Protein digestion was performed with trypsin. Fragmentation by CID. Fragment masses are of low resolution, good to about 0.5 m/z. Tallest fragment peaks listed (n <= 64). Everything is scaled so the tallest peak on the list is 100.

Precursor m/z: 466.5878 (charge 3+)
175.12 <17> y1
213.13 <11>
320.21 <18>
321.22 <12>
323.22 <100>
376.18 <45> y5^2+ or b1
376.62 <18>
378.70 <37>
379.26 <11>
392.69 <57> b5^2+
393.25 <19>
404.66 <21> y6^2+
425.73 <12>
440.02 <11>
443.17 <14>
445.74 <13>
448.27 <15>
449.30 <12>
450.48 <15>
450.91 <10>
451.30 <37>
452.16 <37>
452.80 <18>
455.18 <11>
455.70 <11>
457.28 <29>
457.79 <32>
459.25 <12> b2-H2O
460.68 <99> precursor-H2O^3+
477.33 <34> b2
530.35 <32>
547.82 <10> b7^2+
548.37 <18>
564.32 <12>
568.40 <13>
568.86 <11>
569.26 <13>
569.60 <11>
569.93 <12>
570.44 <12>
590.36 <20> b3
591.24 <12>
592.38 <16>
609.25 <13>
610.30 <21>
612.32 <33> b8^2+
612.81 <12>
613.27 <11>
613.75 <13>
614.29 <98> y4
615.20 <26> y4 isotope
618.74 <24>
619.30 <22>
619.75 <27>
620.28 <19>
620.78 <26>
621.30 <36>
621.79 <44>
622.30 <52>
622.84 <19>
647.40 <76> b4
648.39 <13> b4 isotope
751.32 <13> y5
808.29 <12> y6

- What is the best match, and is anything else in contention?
  [+304.2071]-ATLGHFYER
Est. probability: 99%

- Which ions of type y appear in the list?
  y1, y4, y5 and y6.